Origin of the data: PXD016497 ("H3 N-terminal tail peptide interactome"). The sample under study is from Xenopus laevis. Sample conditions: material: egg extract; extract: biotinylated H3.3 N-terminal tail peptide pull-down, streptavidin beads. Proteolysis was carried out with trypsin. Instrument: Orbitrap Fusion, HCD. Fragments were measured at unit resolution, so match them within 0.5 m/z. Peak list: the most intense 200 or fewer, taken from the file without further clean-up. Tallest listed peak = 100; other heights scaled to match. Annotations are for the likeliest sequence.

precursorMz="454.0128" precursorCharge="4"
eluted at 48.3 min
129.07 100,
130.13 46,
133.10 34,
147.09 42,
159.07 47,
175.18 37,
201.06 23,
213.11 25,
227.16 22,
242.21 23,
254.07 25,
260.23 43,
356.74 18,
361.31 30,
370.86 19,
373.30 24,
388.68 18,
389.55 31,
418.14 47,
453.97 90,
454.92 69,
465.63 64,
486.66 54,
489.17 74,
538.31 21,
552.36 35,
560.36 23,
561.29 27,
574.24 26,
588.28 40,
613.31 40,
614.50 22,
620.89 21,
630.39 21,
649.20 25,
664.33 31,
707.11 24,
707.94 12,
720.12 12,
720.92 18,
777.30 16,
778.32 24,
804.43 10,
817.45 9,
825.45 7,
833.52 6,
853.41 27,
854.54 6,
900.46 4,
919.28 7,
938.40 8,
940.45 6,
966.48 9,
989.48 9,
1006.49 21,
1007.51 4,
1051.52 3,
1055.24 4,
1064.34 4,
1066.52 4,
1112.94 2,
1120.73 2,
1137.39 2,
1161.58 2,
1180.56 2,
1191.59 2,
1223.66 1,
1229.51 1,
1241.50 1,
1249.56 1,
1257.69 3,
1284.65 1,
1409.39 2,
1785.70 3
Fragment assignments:
| m/z | ion |
|---|---|
| 129.07 | y1-18 |
| 489.17 | b4 |
| 486.66 | b8^2 |
| 418.14 | b3 |
| 260.23 | y2 |
| 147.09 | y1 |
| 613.31 | y10^2 |
| 588.28 | b5 |
| 552.36 | b9^2 |
| 664.33 | b11^2 |
| 254.07 | b2-17 |
| 373.30 | y3 |
| 242.21 | y2-18 |
| 560.36 | a5 |
| 620.89 | b10^2 |
| 720.92 | b12^2 |
| 777.30 | b13^2 |
Rank 1: NRFAVLDRMHSILIK
Conf.: firm
Chemical formula: C81H137N25O20S
Bond coverage: 10 of 14
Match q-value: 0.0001
Observed mass: 1812.022 Da